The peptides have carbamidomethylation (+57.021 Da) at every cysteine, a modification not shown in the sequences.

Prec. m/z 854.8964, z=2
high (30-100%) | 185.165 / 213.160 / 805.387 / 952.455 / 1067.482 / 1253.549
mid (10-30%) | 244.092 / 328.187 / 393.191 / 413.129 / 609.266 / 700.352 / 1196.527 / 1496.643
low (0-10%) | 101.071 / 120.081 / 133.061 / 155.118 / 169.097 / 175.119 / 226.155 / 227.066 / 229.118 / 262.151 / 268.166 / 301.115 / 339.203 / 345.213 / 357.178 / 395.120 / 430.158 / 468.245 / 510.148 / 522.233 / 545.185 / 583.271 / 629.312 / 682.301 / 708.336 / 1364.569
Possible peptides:
1. VLDQGEDFPVSEMSR: very high
Molecular formula: C72H113N19O27S
Monoisotopic mass: 1707.7774 Da
Mass error: +0.5 ppm
Backbone bonds with an ion: 13 of 14
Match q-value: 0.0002
Taxon: Felis catus
Observed mass: 1707.778 Da
Order not shown by the fragments: V1-L2
Annotation: 175.12 (y(1)) | 262.15 (y(2)) | 393.19 (y(3)) | 522.23 (y(4)) | 609.27 (y(5)) | 708.34 (y(6)) | 805.39 (y(7)) | 952.46 (y(8)) | 1067.48 (y(9)) | 1196.53 (y(10)) | 1253.55 (y(11)) | 1496.64 (y(13)) | 213.16 (b(2)) | 328.19 (b(3)) | 1364.57 (y(12)-NH3) | 682.30 (y(12)-H2O++) | 185.17 (a(2)) | 229.12 (internal-LD) | 244.09 (internal-DQ) | 301.12 (internal-DQG) | 357.18 (internal-LDQ) | 430.16 (internal-DQGE) | 101.07 (immonium Q) | 120.08 (immonium F)

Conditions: The specimen is from Felis catus. Kidney amyloid fibrils extracted by collagenase digestion, Tris-EDTA homogenisation and water extraction; urea/DTT solubilised, alkylated, trypsin digested, C18 cleanup; nanoLC C18 70 min gradient, Q Exactive positive mode, top-10 HCD DDA. Sample details: strain: domestic short hair; material: kidney; health: AA amyloidosis with renal failure; setting: animal shelter. Proteins were digested with trypsin. Instrument = Q Exactive; fragmentation = HCD.